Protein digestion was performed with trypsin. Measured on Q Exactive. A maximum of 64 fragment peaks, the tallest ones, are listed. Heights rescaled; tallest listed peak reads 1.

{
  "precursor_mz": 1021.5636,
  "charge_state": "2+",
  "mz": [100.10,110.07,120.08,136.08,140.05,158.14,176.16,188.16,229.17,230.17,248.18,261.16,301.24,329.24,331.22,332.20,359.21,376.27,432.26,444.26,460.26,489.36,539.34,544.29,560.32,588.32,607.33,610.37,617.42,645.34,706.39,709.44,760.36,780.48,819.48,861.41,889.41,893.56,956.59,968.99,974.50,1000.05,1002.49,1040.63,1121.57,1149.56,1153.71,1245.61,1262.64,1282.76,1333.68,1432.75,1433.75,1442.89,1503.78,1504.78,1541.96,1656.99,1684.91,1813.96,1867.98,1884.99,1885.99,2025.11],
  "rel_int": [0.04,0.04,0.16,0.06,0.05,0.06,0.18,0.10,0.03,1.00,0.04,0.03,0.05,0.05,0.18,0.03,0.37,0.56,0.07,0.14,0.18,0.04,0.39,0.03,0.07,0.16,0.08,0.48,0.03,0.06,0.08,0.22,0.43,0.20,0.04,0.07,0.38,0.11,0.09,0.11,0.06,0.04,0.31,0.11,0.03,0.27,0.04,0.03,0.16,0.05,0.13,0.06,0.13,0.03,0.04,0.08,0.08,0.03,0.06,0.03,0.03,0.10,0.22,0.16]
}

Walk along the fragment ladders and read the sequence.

Neutral mass 2041.113 Da (precursor m/z 1021.5636, 2+).

y series read C-terminus first; origin at water plus a proton (19.018):
y1 376.27: +357.25 = K(+229.16)
y2 539.34: +163.07 = Y
y3 610.37: +71.03 = A
y4 709.44: +99.07 = V
y5 780.48: +71.04 = A
y6 893.56: +113.08 = L/I
y7 1040.63: +147.07 = F
y8 1153.71: +113.08 = L/I
y9 1282.76: +129.05 = E
Gap from the last y ion to MH+: 759.36 = a gap (residues unknown)

Stepping through the b ions from the N-terminus, beginning from a proton (1.007):
b1 359.21: +358.20 = E with the terminal +229.16
b2 460.26: +101.05 = T
b3 588.32: +128.06 = Q
b4 645.34: +57.02 = G
b5 760.36: +115.02 = D
b6 889.41: +129.05 = E
b7 1002.49: +113.08 = L/I
b8 1149.56: +147.07 = F
b9 1262.64: +113.08 = L/I
b10 1333.68: +71.04 = A
b11 1432.75: +99.07 = V
b12 1503.78: +71.03 = A
The whole peptide (MH+ - H2O) lies 520.33 above the last b ion, matching a gap (could be K(+229.16) + Y, in either order)

Matched peptide: [+229.1629]-ETQGDEIFLAVAYK[+229.1629]. Calculated mass: 2041.114 Da. Note that the steps do not separate L from I.

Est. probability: 99%
Peaks accounted for: 120.08 immonium F, 136.08 immonium Y, 230.17 cleaved tag, 261.16 int. IF, 331.22 a1, 332.20 int. FLA, 359.21 b1, 376.27 y1, 432.26 a2, 460.26 b2, 539.34 y2, 560.32 a3, 588.32 b3, 610.37 y3, 645.34 b4, 709.44 y4, 760.36 b5, 780.48 y5, 861.41 a6, 889.41 b6, 893.56 y6, 974.50 a7, 1002.49 b7, 1040.63 y7, 1121.57 a8, 1149.56 b8, 1153.71 y8, 1245.61 b9-NH3, 1262.64 b9, 1282.76 y9, 1333.68 b10, 1432.75 b11, 1503.78 b12